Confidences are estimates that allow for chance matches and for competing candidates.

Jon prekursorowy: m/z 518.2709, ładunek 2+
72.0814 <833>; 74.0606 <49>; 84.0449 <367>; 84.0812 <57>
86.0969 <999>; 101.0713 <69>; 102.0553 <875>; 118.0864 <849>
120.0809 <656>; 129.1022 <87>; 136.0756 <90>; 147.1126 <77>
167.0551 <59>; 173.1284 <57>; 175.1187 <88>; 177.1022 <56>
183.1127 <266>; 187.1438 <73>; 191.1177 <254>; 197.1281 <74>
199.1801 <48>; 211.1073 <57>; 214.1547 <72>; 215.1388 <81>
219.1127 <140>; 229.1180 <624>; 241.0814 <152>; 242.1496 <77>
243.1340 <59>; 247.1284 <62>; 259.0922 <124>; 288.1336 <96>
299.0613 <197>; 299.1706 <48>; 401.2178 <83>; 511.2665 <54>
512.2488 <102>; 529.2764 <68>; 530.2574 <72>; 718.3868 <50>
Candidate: QLGFTIEEV (99%)
Calculated mass: 1034.5284 Da
Matched intensity: 77%
Bonds covered: 4 of 8
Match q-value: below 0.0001
Neutral mass: 1034.527 Da
Ion assignments: 72.08 imm. V | 74.06 imm. T | 84.04 imm. E-H2O | 86.10 imm. L/I | 101.07 a1 | 102.06 imm. E | 118.09 y1 | 120.08 imm. F | 187.14 internal-TI-CO | 197.13 internal-TI-H2O | 214.15 a2 | 215.14 internal-TI | 229.12 y2-H2O | 241.08 internal-EE-H2O | 242.15 b2 | 243.13 internal-IE | 247.13 y2 | 259.09 internal-EE | 299.17 b3 | 529.28 b5-H2O | 530.26 b5-NH3

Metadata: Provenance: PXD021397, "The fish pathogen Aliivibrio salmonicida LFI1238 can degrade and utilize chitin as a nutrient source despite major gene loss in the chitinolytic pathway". The sample derives from Aliivibrio salmonicida LFI1238. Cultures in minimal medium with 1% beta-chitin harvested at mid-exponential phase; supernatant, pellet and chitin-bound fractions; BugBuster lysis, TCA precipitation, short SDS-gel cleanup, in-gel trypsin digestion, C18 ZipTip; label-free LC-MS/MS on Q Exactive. Sample conditions: strain: LFI1238; medium: minimal medium with 1% beta-chitin as sole carbon source; time: mid-exponential phase. Protease for the digest: trypsin. Fragmentation by HCD; spectra measured on Q Exactive.